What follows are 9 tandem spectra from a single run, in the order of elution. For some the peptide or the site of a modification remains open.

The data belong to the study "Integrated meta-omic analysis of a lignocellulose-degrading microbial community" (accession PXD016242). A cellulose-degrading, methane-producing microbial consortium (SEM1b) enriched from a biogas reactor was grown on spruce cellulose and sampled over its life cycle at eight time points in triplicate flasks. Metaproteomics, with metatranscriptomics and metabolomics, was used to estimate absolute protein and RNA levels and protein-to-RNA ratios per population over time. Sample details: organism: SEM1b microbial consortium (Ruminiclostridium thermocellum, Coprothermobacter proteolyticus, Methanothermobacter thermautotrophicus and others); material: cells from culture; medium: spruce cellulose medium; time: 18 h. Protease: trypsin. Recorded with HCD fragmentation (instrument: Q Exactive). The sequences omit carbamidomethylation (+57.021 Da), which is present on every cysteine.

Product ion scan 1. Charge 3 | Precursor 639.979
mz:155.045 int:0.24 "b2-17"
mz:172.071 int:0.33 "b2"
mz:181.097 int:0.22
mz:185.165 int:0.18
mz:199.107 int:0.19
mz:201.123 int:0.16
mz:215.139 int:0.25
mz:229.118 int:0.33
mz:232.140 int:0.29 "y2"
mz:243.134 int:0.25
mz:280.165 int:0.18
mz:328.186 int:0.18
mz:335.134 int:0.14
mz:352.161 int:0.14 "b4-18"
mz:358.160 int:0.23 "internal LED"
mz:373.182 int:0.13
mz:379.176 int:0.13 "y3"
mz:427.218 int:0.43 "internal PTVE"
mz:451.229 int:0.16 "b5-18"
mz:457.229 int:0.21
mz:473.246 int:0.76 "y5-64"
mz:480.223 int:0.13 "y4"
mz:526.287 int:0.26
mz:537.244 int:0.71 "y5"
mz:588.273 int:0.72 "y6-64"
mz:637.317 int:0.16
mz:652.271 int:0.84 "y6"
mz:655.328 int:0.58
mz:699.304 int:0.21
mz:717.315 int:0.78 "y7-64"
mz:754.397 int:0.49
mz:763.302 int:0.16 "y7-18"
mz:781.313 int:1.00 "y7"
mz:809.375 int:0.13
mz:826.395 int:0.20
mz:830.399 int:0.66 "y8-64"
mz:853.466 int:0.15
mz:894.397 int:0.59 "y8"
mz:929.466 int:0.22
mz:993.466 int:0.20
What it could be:
* GNPTVEAE(+14.02)VILEDGTM(+15.99)GR, 20%
* GNPTVE(+14.02)AEVILEDGTM(+15.99)GR, 20%
Precursor neutral mass: 1916.915 Da

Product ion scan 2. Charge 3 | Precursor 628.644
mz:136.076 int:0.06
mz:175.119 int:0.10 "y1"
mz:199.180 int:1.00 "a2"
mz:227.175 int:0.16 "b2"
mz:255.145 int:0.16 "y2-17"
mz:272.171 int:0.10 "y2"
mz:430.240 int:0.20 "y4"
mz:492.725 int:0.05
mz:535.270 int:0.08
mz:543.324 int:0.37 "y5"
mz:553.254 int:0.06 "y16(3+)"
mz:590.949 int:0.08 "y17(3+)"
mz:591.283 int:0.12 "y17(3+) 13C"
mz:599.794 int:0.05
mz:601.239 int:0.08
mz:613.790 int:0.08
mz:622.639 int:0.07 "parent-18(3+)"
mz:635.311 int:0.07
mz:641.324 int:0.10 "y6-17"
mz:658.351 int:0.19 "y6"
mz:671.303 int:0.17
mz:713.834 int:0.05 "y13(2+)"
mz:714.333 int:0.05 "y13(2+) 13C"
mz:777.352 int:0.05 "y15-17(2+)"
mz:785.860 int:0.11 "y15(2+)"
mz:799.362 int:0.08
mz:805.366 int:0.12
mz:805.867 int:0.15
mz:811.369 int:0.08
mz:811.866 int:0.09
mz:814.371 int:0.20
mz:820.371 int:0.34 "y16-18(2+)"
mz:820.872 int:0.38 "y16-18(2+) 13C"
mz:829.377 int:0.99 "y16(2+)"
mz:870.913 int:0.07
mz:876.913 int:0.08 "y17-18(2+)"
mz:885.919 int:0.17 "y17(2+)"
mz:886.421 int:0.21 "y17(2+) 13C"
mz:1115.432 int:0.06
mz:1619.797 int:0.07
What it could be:
* LISGSFGGINLEDISAPR with a calcium ion in place of two protons (+37.947 Da); the site is not settled, 80%
* LLSGSFGGINLEDISAPR plus a calcium ion in place of two protons (+37.947 Da), site not determined, 10%
Precursor neutral mass: 1882.910 Da

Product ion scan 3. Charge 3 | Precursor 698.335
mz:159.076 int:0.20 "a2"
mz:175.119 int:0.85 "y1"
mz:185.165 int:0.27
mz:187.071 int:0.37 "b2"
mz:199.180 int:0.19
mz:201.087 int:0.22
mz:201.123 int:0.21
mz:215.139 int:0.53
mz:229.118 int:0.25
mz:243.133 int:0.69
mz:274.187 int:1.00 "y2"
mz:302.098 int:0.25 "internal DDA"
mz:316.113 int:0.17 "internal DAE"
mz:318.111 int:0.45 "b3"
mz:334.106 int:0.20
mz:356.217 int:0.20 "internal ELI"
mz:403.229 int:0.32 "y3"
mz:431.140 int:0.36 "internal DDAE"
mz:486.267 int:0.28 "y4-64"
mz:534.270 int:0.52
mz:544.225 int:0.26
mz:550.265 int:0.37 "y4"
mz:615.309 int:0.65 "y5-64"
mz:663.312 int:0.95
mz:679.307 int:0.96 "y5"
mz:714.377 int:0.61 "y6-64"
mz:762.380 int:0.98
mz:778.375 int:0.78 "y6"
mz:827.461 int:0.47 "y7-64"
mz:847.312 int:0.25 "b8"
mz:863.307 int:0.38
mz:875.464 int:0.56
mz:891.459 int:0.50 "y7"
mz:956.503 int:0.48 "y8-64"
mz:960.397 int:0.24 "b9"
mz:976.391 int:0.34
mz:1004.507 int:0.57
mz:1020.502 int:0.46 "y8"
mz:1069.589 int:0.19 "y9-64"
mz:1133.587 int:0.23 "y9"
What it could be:
* ADMVDDAELIELVEM(+15.99)EVR, 70%
Precursor neutral mass: 2091.983 Da

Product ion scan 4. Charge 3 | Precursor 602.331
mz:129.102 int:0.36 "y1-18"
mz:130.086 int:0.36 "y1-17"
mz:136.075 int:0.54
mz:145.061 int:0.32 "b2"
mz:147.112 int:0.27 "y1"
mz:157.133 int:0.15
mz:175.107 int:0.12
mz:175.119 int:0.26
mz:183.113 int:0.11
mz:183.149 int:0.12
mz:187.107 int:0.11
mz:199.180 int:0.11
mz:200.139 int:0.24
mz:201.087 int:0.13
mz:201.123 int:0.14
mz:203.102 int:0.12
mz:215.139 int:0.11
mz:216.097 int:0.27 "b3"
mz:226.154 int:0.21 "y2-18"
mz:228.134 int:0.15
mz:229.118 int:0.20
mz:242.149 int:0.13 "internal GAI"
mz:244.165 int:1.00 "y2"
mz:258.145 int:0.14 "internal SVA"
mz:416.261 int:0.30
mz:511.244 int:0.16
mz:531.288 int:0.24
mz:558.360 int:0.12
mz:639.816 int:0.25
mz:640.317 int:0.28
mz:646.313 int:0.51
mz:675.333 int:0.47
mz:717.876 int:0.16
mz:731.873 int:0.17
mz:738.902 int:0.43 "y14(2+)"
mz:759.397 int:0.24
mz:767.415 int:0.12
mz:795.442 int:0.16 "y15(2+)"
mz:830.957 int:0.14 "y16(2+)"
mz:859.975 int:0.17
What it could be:
* SGAIDVIVIDSVAALVPK + a calcium ion in place of two protons (+37.947 Da) (site open), 40%
Precursor neutral mass: 1803.971 Da

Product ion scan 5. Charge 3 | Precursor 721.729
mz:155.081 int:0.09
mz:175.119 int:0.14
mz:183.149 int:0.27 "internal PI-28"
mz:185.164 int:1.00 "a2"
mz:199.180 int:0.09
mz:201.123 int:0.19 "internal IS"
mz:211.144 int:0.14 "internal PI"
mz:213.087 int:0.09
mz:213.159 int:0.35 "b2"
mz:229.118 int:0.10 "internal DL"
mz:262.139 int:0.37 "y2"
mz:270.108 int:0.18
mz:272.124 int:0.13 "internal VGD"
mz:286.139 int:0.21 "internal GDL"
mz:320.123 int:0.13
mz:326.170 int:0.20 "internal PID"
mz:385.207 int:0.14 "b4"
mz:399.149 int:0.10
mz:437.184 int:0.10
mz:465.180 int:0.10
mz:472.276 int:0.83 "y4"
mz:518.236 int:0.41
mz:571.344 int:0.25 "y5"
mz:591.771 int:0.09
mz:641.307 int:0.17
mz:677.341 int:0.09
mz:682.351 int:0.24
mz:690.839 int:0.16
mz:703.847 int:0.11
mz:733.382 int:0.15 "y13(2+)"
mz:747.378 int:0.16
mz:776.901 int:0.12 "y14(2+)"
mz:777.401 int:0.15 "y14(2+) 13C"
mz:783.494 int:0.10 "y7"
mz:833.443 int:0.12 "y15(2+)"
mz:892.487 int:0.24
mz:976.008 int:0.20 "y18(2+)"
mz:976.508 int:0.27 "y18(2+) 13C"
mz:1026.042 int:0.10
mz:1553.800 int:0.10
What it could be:
* IVGDLISPSDFVVLVVPIDK and a potassium ion in place of a proton (+37.956 Da), position not fixed by the fragments, 40%
Precursor neutral mass: 2162.165 Da

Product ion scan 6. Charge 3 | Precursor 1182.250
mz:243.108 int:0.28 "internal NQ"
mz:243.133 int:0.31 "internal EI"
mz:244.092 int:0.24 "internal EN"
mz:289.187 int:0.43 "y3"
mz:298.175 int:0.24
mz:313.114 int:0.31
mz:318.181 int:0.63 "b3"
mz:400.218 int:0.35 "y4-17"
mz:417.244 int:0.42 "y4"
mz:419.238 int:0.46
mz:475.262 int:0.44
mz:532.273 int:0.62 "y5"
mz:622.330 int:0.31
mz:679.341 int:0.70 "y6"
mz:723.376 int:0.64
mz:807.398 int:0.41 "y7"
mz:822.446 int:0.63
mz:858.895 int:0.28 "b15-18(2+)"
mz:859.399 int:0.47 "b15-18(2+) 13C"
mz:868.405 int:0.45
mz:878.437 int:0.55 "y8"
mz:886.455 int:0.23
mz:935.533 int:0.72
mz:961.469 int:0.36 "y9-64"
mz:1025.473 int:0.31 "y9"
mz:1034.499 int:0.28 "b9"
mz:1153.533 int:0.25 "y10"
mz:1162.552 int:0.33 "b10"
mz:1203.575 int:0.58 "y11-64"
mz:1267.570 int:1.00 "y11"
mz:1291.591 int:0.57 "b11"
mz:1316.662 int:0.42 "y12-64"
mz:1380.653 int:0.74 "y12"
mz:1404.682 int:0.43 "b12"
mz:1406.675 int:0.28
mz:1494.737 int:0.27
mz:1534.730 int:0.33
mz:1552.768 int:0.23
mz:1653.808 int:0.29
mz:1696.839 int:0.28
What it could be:
* GLFLNDKDMQEIENSITTLLNQM(+15.99)AQFDQAAK with an M+2 precursor, 90%
* GLFLNDKDMQEIEN(+0.98)SITTLLNQM(+15.99)AQFDQAAK with an M+1 precursor, 5%
Theoretical neutral mass: 3541.7069 Da; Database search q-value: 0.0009; Precursor neutral mass: 3543.728 Da (M+2 peak)

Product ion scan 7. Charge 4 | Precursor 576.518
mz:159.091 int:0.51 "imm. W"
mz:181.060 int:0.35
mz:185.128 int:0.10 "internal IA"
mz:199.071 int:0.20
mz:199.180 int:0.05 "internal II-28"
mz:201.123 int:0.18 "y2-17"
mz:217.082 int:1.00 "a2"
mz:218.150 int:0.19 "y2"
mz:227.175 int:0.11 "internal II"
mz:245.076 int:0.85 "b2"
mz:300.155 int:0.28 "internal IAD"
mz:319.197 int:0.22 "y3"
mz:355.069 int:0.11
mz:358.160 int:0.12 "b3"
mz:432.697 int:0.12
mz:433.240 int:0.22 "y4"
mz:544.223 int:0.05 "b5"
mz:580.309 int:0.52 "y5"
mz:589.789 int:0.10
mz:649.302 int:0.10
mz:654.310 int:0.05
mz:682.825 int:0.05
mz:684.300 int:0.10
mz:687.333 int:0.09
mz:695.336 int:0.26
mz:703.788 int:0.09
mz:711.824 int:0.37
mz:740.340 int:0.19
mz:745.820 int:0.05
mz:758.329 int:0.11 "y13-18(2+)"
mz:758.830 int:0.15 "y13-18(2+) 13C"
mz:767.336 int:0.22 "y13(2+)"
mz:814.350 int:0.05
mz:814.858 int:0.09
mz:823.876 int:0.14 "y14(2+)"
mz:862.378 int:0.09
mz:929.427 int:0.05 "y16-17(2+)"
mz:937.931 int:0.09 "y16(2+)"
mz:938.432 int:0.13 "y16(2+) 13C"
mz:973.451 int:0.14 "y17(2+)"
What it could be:
* DEIADIIGQITTNWDFNTAK, carrying a calcium ion in place of two protons (+37.947 Da) at an undetermined site, 90%
Precursor neutral mass: 2302.043 Da

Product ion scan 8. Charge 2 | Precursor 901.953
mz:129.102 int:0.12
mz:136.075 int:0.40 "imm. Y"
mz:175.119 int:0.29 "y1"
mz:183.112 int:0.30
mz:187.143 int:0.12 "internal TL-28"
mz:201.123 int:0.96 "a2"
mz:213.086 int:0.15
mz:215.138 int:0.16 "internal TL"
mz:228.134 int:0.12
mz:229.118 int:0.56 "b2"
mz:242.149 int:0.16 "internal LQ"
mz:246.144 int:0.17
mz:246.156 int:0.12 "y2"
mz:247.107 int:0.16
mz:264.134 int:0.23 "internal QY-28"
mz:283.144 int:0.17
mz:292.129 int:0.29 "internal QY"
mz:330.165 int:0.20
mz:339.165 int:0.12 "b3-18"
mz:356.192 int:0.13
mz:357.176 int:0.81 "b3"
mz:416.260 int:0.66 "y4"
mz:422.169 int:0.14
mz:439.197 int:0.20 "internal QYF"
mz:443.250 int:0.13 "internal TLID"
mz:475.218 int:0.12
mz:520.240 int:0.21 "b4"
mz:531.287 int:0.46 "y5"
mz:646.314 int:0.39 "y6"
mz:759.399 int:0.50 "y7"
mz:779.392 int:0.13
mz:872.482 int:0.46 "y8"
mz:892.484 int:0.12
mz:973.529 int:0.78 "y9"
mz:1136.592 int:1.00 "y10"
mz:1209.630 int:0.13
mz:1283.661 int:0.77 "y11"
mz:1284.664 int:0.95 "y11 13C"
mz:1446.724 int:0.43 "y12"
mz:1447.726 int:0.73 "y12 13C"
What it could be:
* N(+0.98)LQYFYTLIDDAVAR, 70%
* NLQ(+0.98)YFYTLIDDAVAR, 25%
Precursor neutral mass: 1801.891 Da

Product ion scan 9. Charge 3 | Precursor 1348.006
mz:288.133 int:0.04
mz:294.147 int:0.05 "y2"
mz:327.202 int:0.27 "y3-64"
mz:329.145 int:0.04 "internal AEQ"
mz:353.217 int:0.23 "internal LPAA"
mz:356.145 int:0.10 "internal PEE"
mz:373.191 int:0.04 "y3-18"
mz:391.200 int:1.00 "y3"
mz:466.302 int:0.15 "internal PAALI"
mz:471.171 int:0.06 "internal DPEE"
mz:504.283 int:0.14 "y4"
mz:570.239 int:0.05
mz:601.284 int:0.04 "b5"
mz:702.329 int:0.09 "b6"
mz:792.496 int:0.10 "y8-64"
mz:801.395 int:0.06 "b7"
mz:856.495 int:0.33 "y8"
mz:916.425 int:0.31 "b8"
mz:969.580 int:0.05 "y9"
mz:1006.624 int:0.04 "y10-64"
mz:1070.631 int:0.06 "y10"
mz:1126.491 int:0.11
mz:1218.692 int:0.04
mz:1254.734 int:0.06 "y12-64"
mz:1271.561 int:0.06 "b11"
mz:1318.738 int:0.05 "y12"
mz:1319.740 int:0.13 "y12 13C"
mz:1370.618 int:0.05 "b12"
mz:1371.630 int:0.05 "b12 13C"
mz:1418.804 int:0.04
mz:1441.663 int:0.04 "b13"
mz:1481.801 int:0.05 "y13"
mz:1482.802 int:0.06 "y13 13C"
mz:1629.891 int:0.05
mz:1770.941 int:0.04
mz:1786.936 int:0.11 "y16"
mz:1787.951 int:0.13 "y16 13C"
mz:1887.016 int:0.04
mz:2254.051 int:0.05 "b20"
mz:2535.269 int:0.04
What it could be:
* VEEDKTVDPEEVAEQLDDIVGTFYTFTLPAALIPM(+15.99)K with an M+2 precursor, 90%
Theoretical neutral mass: 4038.9911 Da; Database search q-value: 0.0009; Precursor neutral mass: 4040.996 Da (M+2 peak)